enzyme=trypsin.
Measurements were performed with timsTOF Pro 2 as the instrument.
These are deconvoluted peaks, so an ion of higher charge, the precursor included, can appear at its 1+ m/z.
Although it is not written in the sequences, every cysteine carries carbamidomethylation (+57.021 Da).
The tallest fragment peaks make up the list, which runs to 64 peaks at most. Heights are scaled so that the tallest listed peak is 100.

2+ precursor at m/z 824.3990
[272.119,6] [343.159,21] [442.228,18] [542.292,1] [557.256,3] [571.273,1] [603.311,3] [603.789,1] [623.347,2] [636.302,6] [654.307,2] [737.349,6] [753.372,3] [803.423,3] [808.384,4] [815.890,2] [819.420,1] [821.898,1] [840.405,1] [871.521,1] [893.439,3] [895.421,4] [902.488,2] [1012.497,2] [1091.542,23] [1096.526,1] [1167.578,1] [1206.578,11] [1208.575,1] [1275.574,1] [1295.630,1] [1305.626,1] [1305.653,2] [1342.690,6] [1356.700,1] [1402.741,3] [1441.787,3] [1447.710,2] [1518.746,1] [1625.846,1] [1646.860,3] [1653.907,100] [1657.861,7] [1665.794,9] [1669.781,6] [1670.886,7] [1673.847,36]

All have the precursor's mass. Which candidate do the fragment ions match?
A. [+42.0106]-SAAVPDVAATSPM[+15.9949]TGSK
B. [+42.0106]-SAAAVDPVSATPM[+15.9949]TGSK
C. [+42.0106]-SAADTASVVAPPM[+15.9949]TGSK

[+42.0106]-SAAAVDPVSATPM[+15.9949]TGSK, choice B. Looking at matched b and y ions, we get 7 for A, 18 for B and 5 for C.

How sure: high
Peak identities: [(272.119, "b3"), (343.159, "b4"), (442.228, "b5"), (557.256, "b6"), (603.789, "y12 2+"), (636.302, "y6"), (654.307, "b7"), (737.349, "y7"), (753.372, "b8"), (808.384, "y8"), (815.890, "prec-NH3 2+"), (840.405, "b9"), (893.439, "b10-H2O"), (895.421, "y9"), (1012.497, "b11"), (1091.542, "y11"), (1206.578, "y12"), (1305.626, "y13"), (1447.710, "y15"), (1518.746, "y16")]